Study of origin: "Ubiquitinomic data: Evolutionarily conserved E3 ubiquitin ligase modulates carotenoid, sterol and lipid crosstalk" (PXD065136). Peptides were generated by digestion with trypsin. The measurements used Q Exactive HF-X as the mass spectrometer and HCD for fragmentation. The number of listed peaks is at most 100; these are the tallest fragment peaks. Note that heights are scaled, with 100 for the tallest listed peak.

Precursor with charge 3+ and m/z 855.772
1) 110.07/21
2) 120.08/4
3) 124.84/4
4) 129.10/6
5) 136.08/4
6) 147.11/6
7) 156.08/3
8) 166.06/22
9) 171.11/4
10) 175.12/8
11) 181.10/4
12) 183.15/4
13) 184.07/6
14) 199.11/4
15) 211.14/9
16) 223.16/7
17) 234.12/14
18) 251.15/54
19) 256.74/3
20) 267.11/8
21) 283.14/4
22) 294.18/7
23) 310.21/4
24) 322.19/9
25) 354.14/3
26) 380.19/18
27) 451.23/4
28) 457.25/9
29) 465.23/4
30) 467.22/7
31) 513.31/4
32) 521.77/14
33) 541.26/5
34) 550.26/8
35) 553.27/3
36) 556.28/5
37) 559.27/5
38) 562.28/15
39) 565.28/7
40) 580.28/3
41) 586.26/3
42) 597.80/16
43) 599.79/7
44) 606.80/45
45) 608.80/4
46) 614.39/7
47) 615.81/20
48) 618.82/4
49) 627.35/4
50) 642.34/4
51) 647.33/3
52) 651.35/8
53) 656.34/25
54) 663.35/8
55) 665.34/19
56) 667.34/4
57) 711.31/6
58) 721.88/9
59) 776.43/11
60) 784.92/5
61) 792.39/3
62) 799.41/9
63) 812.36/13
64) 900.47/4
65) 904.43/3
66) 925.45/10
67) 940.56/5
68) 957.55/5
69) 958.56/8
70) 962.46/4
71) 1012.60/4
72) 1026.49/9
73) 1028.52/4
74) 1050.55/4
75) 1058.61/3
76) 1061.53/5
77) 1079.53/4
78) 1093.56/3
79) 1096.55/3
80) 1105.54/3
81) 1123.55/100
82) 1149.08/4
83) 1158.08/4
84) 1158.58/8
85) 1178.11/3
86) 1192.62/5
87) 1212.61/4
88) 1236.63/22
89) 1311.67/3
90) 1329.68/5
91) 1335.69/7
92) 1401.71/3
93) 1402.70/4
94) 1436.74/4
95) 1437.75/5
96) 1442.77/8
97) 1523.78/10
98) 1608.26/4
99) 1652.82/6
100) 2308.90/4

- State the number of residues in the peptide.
  Residue count: 22.

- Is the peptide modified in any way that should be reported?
  None to report.

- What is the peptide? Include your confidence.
  IHESPIVHESTVLPTLTMEEFR
Estimated confidence: very high

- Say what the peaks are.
  * 1123.55 = y9
* 251.15 = b2
* 606.80 = b11-18^2
* 656.34 = b12-18^2
* 1236.63 = y10
* 110.07 = imm(H)
* 615.81 = b11^2
* 665.34 = b12^2
* 380.19 = b3
* 562.28 = y9^2
* 521.77 = b9^2
* 812.36 = y6
* 776.43 = b7
* 925.45 = y7
* 1523.78 = y13
* 1026.49 = y8
* 322.19 = y2
* 721.88 = b13^2
* 457.25 = b8^2
* 211.14 = int. PI
* 175.12 = y1
* 267.11 = int. HE
* 1442.77 = b13
* 663.35 = int. PIVHES
* 1158.58 = y20^2+i
* 565.28 = b10^2
* 223.16 = a2
* 467.22 = b4
* 1335.69 = y11
* 1652.82 = y14
* 711.31 = y5
* 1329.68 = b12
* 556.28 = b10-18^2
* 1437.75 = y12+i
* 120.08 = imm(F)
* 199.11 = int. PT
* 451.23 = y3
* 171.11 = int. PT-28
* 181.10 = int. PT-18
* 310.21 = int. PIV
* 183.15 = int. PI-28
* 1149.08 = y20-18^2
* 1158.08 = y20^2
* 1436.74 = y12
* 618.82 = y10^2
* 1212.61 = b11-18
* 580.28 = y4
* 553.27 = y9-18^2
* 1093.56 = y19^2
* 1105.54 = y9-18
* 1311.67 = b12-18
* 354.14 = int. HES

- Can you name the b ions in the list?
  b2, b3, b4, b7, b8, b9, b10, b11, b12 and b13.

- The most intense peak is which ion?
  m/z 1123.55 corresponds to y9, i.e. the last 9 residues (PTLTMEEFR), charge 1+.

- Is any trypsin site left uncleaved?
  Zero missed sites.

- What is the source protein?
  Allergen (A0A0F7SFI8), residues 159 to 180.